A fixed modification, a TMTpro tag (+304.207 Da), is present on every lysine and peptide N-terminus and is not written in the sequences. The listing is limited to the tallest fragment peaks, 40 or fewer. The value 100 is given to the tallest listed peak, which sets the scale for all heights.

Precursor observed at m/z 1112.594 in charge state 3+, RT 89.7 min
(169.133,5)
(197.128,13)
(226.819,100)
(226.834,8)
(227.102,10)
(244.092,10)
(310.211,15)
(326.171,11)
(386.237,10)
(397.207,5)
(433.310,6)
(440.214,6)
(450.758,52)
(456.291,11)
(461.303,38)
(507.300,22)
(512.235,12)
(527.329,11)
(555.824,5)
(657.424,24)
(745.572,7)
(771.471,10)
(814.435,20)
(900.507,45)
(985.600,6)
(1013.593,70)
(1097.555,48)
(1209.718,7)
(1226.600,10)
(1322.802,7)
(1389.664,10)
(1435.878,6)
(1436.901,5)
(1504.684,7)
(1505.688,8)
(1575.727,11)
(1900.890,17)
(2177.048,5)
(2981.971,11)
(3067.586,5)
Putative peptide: GVPVNELPVILPEVADYEPADTGEAPLAR, 99%
Chemical formula: C144[13C]7H240N34[15N]2O48 | Calculated mass: 3334.7621 Da | Backbone bonds with an ion: 16 of 28 | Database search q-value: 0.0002 | Organism: Bdellovibrio bacteriovorus | Order not fixed by the main ion series: G1-V2, P3-V4, P8-V9, P12-V14, P19-D21, T22-E24, P26-R29
Labelled peaks:
ion	m/z
y4	456.291
y5	527.329
y8	814.435
y11	1097.555
y12	1226.600
y13	1389.664
y14	1504.684
y15	1575.727
y18	1900.890
b2	461.303
b4	657.424
b5	771.471
b6	900.507
b7	1013.593
b9	1209.718
b10	1322.802
b11	1435.878
a2	433.310
a7	985.600
VP-CO internal	169.133
VP internal	197.128
PE internal	227.102
NE internal	244.092
LPV internal	310.211
PEV internal	326.171
PEVA internal	397.207
PVNE internal	440.214
PEVAD internal	512.235
y14 isotope	1505.688

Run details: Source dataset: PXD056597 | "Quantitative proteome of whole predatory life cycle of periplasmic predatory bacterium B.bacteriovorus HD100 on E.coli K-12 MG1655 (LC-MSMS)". Origin (species): Bdellovibrio bacteriovorus HD100. Experimental condition: strain: HD100 and K-12 MG1655; material: cell pellet; genotype: wild type; medium: Ca/HEPES buffer. Proteins were proteolysed with trypsin. MS instrument: Orbitrap Fusion Lumos.